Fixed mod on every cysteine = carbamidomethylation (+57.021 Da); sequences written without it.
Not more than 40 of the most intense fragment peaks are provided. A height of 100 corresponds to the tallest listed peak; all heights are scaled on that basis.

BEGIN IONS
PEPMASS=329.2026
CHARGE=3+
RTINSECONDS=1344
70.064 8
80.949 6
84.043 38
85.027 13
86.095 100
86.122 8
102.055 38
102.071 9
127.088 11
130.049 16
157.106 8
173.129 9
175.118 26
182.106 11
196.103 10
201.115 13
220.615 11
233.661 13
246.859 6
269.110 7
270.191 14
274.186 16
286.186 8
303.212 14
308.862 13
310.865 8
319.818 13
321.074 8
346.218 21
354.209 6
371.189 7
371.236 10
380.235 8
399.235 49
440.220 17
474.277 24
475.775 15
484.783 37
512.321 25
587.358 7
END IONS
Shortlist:
- RLEIQK[+43.0058]R (0.80)
- none of these (0.20)
Assignments:
84.04	imm. E-H2O
86.10	imm. L/I
102.06	imm. E
127.09	b2-NH3 2+
157.11	y1-H2O
175.12	y1
270.19	b2
346.22	y2
371.19	internal-EIQ
371.24	a3
399.24	b3
474.28	y3
512.32	b4
587.36	y4

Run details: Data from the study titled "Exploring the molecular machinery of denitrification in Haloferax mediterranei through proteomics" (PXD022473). Origin (species): Haloferax mediterranei ATCC 33500. Experimental condition: strain: R-4 (ATCC 33500); material: membrane fraction (detergent micelles); genotype: wild type; treatment: anaerobic with 50 mM nitrate (denitrifying); time: 6 days anaerobic incubation; medium: 20% salt water with 0.5% yeast extract; extract: Triton X-100 solubilised membrane proteins; method: reversed-phase peptide LC, positive ESI QTOF, Auto MS/MS. Digestion was done with trypsin. The peptide ions were fragmented by CID.